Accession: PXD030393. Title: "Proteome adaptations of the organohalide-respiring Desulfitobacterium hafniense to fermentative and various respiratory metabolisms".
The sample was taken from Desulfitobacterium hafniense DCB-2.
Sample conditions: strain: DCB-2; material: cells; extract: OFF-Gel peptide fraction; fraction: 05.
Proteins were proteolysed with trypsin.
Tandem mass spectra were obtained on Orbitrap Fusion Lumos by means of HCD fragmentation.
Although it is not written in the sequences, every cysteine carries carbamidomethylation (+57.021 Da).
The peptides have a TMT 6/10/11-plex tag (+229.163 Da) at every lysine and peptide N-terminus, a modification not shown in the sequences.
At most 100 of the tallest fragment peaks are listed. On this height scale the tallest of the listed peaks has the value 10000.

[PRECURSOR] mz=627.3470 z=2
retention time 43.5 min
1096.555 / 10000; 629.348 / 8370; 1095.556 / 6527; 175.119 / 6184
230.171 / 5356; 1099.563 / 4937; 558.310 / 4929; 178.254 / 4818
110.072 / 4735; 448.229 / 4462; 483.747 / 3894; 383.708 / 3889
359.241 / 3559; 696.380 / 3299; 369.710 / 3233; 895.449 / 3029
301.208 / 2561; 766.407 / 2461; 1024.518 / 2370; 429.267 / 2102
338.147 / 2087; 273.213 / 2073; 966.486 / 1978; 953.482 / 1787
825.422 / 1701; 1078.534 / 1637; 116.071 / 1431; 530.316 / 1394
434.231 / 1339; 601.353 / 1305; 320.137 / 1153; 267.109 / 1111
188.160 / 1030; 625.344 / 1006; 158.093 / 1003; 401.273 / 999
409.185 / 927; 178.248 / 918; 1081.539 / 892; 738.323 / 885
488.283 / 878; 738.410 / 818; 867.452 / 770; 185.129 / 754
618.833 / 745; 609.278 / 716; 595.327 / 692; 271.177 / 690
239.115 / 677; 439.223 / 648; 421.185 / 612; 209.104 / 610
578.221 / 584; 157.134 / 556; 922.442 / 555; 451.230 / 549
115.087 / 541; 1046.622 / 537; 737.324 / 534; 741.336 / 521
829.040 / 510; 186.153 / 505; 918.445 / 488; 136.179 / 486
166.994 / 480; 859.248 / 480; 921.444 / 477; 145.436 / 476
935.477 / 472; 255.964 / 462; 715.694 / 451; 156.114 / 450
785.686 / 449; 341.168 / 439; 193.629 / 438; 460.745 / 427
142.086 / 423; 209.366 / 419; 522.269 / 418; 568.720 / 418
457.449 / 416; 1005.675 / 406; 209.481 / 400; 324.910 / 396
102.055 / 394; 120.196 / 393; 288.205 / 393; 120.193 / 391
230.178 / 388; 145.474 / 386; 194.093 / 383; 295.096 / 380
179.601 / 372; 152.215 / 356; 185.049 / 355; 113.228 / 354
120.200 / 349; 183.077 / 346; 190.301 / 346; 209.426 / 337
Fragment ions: y1 +R at 175.119; y2 +I at 288.205; y3 +A at 359.241; y4 +E at 488.283; y5 +H at 625.344; y6 +A at 696.380; y7 +E at 825.422; y8 +Q at 953.482; b1 +A at 301.208; b2 +Q at 429.267; b3 +E at 558.310; b4 +A at 629.348; b5 +H at 766.407; b5^2 at 383.708; b6 +E at 895.449; b6^2 at 448.229; b7 +A at 966.486; b7^2 at 483.747; y1-17 at 158.093; y2-17 at 271.177; y8-18 at 935.477; b6-18^2 at 439.223; a1 at 273.213; a2 at 401.273; a3 at 530.316; a4 at 601.353; a5 at 738.410; a6 at 867.452; precursor-17^2 at 618.833; internal AI-28 at 157.134; internal AI at 185.129; internal AH at 209.104; internal HE-28 at 239.115; internal HE at 267.109; internal EAH-18 at 320.137; internal EAH at 338.147; internal AHEA at 409.185; internal HEAI at 451.230; immonium E at 102.055; immonium H at 110.072; whole tag at 230.171
Proposed peptide: AQEAHEAIR
Confidence: 0.99
Modifications: only the fixed ones
Elemental formula: C50[13C]4H89N16[15N]O17
Monoisotopic mass: 1252.6727 Da
Precursor mass error: +5.4 ppm
Backbone bonds with an ion: 8 of 8
Protein's organism: Desulfitobacterium hafniense
Order not fixed by the main ion series: none